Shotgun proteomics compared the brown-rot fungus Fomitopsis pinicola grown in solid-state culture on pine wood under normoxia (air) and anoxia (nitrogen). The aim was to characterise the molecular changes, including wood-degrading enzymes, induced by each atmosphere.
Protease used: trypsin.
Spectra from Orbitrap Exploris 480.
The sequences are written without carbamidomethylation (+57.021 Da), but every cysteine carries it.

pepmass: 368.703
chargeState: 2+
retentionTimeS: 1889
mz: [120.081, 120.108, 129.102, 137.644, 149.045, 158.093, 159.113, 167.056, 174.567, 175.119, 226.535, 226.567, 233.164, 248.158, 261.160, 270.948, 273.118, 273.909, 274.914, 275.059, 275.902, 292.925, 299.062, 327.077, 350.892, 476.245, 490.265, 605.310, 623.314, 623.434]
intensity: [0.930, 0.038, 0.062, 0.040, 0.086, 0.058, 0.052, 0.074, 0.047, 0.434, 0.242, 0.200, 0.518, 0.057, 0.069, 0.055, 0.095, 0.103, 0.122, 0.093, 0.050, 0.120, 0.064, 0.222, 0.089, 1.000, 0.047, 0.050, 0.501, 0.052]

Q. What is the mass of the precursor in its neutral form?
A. The m/z less the proton mass (1.00728), all multiplied by 2, is 735.391 Da.

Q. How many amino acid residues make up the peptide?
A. 7 amino acid residues.

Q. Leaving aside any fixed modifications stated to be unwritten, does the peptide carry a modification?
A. No modifications to list.

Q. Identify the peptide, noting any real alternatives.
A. LFSGANK
Conf.: 90%

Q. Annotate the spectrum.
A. 623.31 [y6] | 261.16 [b2] | 476.25 [b5] | 129.10 [y1-H2O] | 605.31 [y6-H2O] | 233.16 [a2] | 120.08 [imm. F]

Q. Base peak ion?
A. What appears at m/z 476.245 is b5, namely the first 5 residues (LFSGA), charge 1+.

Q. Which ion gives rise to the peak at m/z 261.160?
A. m/z 261.160 = b2; the first 2 residues (LF), charge 1+.

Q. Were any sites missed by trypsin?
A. No site was missed.

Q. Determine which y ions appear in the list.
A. y6.